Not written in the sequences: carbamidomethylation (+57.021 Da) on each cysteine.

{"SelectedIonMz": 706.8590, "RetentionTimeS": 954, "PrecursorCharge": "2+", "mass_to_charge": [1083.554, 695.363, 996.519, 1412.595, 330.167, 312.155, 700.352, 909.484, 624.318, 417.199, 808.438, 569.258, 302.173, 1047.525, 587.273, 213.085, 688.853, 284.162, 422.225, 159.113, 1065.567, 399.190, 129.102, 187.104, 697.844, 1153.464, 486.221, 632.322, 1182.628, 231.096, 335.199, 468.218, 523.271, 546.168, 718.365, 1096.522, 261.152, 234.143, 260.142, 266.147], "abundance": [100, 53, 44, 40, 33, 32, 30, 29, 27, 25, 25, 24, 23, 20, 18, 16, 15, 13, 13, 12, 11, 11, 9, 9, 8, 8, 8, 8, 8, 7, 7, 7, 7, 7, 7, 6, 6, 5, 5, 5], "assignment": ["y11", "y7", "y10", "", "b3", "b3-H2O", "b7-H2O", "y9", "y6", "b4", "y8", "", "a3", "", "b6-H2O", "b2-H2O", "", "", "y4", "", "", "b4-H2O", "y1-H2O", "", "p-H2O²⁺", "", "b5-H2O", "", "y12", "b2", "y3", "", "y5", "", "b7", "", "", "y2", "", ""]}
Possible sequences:
- [Acetyl]-TSVSSTLATTSTSK (prob. 99%)
Molecular formula: C57H101N15O26; Error: -0.5 ppm; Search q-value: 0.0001; Measured neutral mass: 1411.703 Da; Stretches of unproven order: T1-S2, S13-K14

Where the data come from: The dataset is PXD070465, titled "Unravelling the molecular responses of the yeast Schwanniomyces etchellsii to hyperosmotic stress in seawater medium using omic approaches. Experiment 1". Experimental condition: organism: Schwanniomyces etchellsii; strain: CECT 11406; material: yeast cells. The peptides come from proteins digested with trypsin. The spectra were recorded on TripleTOF 6600+.